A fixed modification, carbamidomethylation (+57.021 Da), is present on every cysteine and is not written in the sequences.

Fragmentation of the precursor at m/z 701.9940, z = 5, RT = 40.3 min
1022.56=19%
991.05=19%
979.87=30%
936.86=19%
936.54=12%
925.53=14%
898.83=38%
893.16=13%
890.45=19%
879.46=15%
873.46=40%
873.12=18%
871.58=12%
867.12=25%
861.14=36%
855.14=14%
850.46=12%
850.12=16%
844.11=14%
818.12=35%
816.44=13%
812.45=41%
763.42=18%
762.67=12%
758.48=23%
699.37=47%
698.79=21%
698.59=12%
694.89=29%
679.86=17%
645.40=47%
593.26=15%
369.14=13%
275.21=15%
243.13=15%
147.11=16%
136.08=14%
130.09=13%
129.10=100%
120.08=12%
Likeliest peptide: KLAEQELIETSERVQLLHSQNTSLINQKKK
Estimated probability: 90%
Precursor mass error: +2.1 ppm
Matched intensity: 65%
Backbone bonds with an ion: 13 of 29
Ions assigned: 129.10 [y1-H2O] | 130.09 [y1-NH3] | 147.11 [y1] | 243.13 [internal EL] | 275.21 [y2] | 645.40 [y5] | 694.89 [y12²⁺] | 698.59 [precursor-NH3⁵⁺] | 698.79 [precursor-NH3⁵⁺ 13C] | 699.37 [b6] | 758.48 [y6] | 763.42 [y13²⁺] | 812.45 [b7] | 816.44 [b21³⁺] | 818.12 [y21³⁺] | 850.12 [b22³⁺] | 861.14 [y22³⁺] | 871.58 [y7] | 898.83 [y23³⁺] | 925.53 [b8] | 936.54 [y24³⁺] | 991.05 [b17²⁺]

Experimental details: Biological source: Homo sapiens. Sample details: clinical group: histologically normal; time: fetal; material: heart; extract: basic reversed-phase peptide fractionation; method: basic reversed-phase fractionation, LTQ Orbitrap Elite; fraction: 12. Proteins were subjected to digestion with trypsin. The experiment used HCD for fragmentation.